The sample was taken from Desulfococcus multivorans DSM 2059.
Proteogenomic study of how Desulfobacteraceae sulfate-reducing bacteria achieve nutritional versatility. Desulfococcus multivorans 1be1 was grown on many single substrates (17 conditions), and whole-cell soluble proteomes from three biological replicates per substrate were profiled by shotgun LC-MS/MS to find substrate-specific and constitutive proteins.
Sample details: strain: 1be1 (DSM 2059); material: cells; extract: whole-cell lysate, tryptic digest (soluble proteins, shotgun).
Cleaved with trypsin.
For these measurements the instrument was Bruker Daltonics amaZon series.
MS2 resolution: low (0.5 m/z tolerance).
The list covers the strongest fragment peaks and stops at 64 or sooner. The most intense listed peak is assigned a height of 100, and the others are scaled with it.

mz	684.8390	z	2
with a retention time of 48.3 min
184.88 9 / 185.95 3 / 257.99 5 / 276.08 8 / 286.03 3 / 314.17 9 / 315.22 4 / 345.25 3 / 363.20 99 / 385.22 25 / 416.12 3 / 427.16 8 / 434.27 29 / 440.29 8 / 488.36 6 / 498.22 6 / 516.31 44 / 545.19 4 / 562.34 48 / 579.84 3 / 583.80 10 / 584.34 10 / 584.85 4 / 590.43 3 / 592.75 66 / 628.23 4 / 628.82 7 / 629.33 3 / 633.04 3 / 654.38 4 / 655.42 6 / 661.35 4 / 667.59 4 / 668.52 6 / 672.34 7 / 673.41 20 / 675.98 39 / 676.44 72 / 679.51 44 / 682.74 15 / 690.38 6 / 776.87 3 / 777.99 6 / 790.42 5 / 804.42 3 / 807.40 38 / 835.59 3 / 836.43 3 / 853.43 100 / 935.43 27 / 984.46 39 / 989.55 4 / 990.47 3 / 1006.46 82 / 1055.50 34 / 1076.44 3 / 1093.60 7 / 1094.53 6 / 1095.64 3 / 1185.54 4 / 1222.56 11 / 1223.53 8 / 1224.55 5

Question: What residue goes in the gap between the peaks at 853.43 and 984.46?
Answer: The residue matching the gap of 131.03 is methionine (M), residue mass 131.04.

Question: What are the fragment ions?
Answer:
276.08  y(2) +EK
363.20  y(3) +S
434.27  y(4) +A
562.34  y(5) +Q
690.38  y(6) +Q
853.43  y(7) +Y
427.16  y(7)++
984.46  y(8) +M
1055.50  y(9) +A
592.75  y(10)++ +E
314.17  b(3) +LAE
385.22  b(4) +A
516.31  b(5) +M
679.51  b(6) +Y
807.40  b(7) +Q
935.43  b(8) +Q
1006.46  b(9) +A
1093.60  b(10) +S
1222.56  b(11) +E
345.25  y(3)-H2O
545.19  y(5)-NH3
672.34  y(6)-H2O
673.41  y(6)-NH3
836.43  y(7)-NH3
583.80  y(10)-H2O++
498.22  b(5)-H2O
661.35  b(6)-H2O
790.42  b(7)-NH3
989.55  b(9)-NH3
1076.44  b(10)-NH3
488.36  a(5)
675.98  prec-H2O++
990.47  b(9)-NH3 13C
1094.53  b(10) 13C
1223.53  b(11) 13C

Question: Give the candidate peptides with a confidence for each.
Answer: LAEAMYQQASEK
Reliability: near certain

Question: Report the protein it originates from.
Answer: Chaperone protein DnaK (dnaK, S7VBF7), residues 593 to 604.

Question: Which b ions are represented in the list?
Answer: b3, b4, b5, b6, b7, b8, b9, b10 and b11.